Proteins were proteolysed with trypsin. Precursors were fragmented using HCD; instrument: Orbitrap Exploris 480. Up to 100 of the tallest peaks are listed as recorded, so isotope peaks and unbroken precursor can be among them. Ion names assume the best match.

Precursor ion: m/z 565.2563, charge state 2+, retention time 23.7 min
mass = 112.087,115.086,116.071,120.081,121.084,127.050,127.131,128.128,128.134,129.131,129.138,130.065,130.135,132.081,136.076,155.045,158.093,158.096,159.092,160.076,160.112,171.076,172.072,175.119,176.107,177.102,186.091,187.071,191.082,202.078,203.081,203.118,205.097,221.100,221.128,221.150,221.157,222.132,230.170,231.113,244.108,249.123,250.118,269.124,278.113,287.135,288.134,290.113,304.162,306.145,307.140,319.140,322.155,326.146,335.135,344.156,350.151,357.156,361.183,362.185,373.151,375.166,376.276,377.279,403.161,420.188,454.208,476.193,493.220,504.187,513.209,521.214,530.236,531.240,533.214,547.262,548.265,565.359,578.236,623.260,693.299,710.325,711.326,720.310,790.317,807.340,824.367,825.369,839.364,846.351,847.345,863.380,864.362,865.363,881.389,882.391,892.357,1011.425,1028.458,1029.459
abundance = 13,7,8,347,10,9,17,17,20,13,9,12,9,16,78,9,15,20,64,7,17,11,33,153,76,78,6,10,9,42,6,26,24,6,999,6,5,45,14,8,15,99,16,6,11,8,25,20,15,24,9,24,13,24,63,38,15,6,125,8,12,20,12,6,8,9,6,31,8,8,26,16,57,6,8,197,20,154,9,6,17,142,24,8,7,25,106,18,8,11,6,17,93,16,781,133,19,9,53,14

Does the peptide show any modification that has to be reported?
No, nothing to report.

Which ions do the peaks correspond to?
175.12: y1
304.16: y2
361.18: y3
547.26: y4
710.33: y5
824.37: y6
881.39: y7
1028.46: y8
249.12: b2
306.15: b3
420.19: b4
158.09: y1-NH3
287.14: y2-NH3
344.16: y3-NH3
530.24: y4-NH3
693.30: y5-NH3
807.34: y6-NH3
863.38: y7-H2O
864.36: y7-NH3
1011.43: y8-NH3
231.11: b2-H2O
288.13: b3-H2O
403.16: b4-NH3
221.13: a2
172.07: internal GN
177.10: internal FG-CO
187.07: internal GE
205.10: internal FG
244.11: internal WG
250.12: internal NY-CO
278.11: internal NY
319.14: internal FGN
322.16: internal YW-CO
335.14: internal GNY
350.15: internal YW
373.15: internal WGE
521.21: internal GNYW
112.09: imm. R-NH3
120.08: imm. F
136.08: imm. Y
159.09: imm. W
127.13: reporter ion
128.13: reporter ion
128.13: reporter ion
129.13: reporter ion
129.14: reporter ion
130.14: reporter ion
121.08: imm. F 13C
222.13: a2 13C
362.19: y3 13C
531.24: y4-NH3 13C
548.27: y4 13C
711.33: y5 13C
825.37: y6 13C
865.36: y7-NH3 13C
882.39: y7 13C
1029.46: y8 13C

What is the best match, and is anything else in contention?
TFGNYWGER
Confidence: confident

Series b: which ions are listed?
b2, b3 and b4.